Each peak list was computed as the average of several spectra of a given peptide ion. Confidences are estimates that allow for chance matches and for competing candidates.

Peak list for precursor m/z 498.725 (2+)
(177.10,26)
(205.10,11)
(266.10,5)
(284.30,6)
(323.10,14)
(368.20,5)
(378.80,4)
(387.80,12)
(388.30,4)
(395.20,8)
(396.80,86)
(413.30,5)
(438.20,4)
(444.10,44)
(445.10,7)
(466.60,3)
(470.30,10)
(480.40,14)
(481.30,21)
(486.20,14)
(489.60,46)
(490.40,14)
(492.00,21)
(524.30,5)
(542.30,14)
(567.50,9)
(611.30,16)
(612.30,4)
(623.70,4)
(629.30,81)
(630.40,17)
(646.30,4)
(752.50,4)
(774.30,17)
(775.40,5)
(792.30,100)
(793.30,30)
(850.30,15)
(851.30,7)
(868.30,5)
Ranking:
#1 GFYSEEHK (prob. 0.99)
Formula: C45H61N11O15; Intensity explained: 73%; Backbone bonds with an ion: 7 of 7; Protein: Probable pyruvate decarboxylase Pdc101 (pdc101, Q92345)
Assigned peaks: 177.10 [a2] | 205.10 [b2] | 266.10 [y2-18] | 284.30 [y2] | 368.20 [b3] | 387.80 [y6-18(2+)] | 395.20 [y3-18] | 396.80 [y6(2+)] | 413.30 [y3] | 438.20 [b4-17] | 470.30 [y7(2+)] | 489.60 [precursor-18(2+)] | 524.30 [y4-18] | 542.30 [y4] | 611.30 [y5-18] | 629.30 [y5] | 630.40 [y5 isotope] | 774.30 [y6-18] | 792.30 [y6] | 793.30 [y6 isotope] | 850.30 [b7] | 851.30 [b7 isotope]

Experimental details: The sample under study is from Schizosaccharomyces pombe. Peptides were fragmented with CID. Fragments were measured at unit resolution, so match them within 0.5 m/z.